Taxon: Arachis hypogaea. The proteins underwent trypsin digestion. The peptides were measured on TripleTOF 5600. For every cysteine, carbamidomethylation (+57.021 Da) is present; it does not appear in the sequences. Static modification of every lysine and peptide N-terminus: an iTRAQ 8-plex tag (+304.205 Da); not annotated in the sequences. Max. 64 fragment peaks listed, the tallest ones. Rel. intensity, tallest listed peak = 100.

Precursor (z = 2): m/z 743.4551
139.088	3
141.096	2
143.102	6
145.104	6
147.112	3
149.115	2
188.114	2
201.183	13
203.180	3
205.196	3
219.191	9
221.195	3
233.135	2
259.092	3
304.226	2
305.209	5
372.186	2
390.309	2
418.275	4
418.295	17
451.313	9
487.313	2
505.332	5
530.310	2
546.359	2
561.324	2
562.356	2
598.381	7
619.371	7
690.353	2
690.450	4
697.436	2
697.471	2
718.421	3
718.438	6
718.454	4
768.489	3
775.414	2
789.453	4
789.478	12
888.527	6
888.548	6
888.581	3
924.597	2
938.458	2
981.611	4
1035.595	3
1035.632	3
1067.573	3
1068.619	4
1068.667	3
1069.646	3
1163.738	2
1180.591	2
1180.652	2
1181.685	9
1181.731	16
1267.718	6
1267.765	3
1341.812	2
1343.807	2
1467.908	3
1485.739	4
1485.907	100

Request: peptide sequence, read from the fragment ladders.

Precursor neutral mass is 1484.896 Da (m/z 743.4551, charge state 2+).

Start at 19.018 (water plus a proton) and follow the y series from the C-terminus:
y1 451.313: +432.295 = K(+304.21)
y2 598.381: +147.068 = F
y4 768.489: +170.108 = possibly A + V, or G + L/I (order not shown)
y? 924.597: +156.108 = possibly R, or G + V (order not shown)
y? 981.611: +57.014 = G
Gap from the last y ion to MH+: 504.29 = possibly A + E, after taking off the terminal +304.21 (order not shown)

With a proton (1.007) as the starting point, the b ladder from the N-terminus reads:
b1 418.295: +417.288 = L/I with the terminal +304.21
b2 505.332: +87.037 = S
b3 562.356: +57.024 = G
b4 619.371: +57.015 = G
b5 718.438: +99.067 = V
b6 789.478: +71.040 = A
b7 888.548: +99.070 = V
b8 1035.632: +147.084 = F
Mass difference, last b ion to MH+ minus H2O: 432.26 = K(+304.21)

Peptide: LSGGVAVFK | calculated mass: 1484.918 Da. The mass differences alone cannot distinguish L from I.

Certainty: 0.99
Labelled peaks:
a1: 390.309
b1: 418.295
y1: 451.313
b2-H2O: 487.313
b2: 505.332
b3: 562.356
y2: 598.381
b4: 619.371
a5: 690.450
b5: 718.438
y4: 768.489
b6: 789.478
b7: 888.548
y6: 924.597
y7: 981.611
b8: 1035.632
y8: 1068.619